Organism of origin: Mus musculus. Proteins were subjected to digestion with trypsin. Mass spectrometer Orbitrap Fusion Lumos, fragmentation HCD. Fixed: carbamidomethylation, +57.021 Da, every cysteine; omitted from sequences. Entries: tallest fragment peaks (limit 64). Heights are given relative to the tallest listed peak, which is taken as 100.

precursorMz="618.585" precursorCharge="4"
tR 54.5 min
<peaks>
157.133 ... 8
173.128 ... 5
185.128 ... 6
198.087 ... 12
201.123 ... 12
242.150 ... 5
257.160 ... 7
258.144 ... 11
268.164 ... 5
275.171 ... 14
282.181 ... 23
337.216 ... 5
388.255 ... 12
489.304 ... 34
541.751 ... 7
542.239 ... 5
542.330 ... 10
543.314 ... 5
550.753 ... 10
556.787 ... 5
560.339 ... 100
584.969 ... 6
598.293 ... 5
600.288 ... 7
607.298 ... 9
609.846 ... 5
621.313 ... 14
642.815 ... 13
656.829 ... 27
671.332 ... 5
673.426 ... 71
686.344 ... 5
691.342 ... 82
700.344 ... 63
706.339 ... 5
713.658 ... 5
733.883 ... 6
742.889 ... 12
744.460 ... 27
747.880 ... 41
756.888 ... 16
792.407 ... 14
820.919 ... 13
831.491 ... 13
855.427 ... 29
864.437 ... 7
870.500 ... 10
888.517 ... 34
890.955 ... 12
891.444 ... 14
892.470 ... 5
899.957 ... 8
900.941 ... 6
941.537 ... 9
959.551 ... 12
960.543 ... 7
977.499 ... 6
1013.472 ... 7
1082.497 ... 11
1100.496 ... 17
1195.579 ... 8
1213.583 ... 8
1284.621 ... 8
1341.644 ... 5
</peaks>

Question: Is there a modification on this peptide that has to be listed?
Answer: None.

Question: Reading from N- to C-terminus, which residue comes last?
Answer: Lysine [K].

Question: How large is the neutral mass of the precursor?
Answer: Neutral mass: 2470.311 Da; formula: (m/z − 1.00728) × 4.

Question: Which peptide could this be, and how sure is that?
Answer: ISVPKTEHGYEASIAGSAIATLQK
Estimated confidence: 99%
Not ruled out: none close

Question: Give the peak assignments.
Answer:
275.171,y2
388.255,y3
489.304,y4
560.339,y5
673.426,y6
337.216,y6 2+
744.460,y7
831.491,y8
888.517,y9
959.551,y10
201.123,b2
556.787,b10 2+
621.313,b11 2+
656.829,b12 2+
700.344,b13 2+
756.888,b14 2+
792.407,b15 2+
820.919,b16 2+
864.437,b17 2+
899.957,b18 2+
257.160,y2-H2O
258.144,y2-NH3
542.330,y5-H2O
543.314,y5-NH3
870.500,y9-H2O
941.537,y10-H2O
282.181,b3-H2O
691.342,b13-H2O 2+
747.880,b14-H2O 2+
855.427,b17-H2O 2+
890.955,b18-H2O 2+
891.444,b18-NH3 2+
173.128,a2
157.133,IA-CO internal
185.128,IA internal
242.150,LQ internal

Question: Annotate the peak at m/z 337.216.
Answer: m/z 337.216 is identified as y6 2+, representing the last 6 residues (IATLQK), charge 2+.

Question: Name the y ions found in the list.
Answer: y2, y3, y4, y5, y6, y7, y8, y9 and y10.